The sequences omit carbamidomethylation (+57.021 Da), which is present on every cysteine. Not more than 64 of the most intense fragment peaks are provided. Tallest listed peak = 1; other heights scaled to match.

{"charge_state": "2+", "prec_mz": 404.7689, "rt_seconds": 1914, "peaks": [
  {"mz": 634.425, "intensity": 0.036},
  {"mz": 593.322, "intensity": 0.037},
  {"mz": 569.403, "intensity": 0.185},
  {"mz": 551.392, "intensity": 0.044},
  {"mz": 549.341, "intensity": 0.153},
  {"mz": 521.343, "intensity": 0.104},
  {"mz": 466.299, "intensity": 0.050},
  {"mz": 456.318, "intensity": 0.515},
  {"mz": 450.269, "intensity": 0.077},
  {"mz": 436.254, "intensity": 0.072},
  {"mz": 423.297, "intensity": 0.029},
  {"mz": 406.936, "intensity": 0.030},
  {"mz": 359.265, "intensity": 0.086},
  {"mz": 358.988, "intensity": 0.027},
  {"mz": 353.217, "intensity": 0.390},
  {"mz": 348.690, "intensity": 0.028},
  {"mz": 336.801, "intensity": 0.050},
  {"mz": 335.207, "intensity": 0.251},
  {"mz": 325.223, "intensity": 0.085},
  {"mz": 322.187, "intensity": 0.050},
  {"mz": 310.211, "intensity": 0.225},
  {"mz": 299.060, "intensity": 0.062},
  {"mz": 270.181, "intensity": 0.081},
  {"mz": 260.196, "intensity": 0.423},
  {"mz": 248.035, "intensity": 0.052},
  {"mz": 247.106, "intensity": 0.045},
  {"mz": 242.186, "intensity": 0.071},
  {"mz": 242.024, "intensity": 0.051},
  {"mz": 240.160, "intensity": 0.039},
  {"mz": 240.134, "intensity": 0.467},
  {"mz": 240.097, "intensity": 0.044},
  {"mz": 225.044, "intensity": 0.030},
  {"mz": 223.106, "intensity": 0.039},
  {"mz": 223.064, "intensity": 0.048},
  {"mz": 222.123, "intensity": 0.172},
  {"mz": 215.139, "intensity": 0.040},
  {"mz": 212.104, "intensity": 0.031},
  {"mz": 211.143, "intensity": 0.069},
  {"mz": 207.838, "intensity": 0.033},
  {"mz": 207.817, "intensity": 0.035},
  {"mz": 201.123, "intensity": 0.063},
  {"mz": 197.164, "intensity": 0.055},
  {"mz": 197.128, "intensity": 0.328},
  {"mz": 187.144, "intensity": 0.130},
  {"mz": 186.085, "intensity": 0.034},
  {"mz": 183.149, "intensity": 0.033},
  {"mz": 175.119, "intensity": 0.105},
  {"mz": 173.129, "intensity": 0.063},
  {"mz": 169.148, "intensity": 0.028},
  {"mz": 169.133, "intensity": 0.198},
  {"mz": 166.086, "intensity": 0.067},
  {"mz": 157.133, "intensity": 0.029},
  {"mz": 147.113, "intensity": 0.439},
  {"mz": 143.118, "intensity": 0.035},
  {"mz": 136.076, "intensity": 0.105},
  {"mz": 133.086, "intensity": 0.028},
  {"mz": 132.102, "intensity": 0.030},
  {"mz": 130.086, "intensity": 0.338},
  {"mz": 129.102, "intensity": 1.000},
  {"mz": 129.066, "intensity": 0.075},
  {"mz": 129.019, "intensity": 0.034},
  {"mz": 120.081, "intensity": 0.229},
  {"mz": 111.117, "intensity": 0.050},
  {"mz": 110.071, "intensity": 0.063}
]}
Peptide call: [-17.0265]-QKLPVLK
Reliability: almost certain
Alternatives: none
Chemical formula: C39H69N9O9
Precursor mass error: +1.8 ppm
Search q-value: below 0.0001
Observed mass: 807.523 Da
Order taken from the database: Q1-K2
Labelled peaks: y(1)-18 at 129.102 | y(1)-17 at 130.086 | y(1) at 147.113 | PV-28 internal at 169.133 | LP-28 internal at 183.149 | PV internal at 197.128 | LP internal at 211.143 | b(2)-18 at 222.123 | b(2)-17 at 223.106 | b(2) at 240.134 | y(2)-18 at 242.186 | y(2) at 260.196 | LPV internal at 310.211 | a(3) at 325.223 | b(3)-18 at 335.207 | b(3) at 353.217 | y(3) at 359.265 | LPVL internal at 423.297 | b(4) at 450.269 | y(4) at 456.318 | a(5) at 521.343 | b(5) at 549.341 | y(5) at 569.403

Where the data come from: Peptides were generated by digestion with trypsin. The mass spectrometer used was Q Exactive, with HCD as the fragmentation method.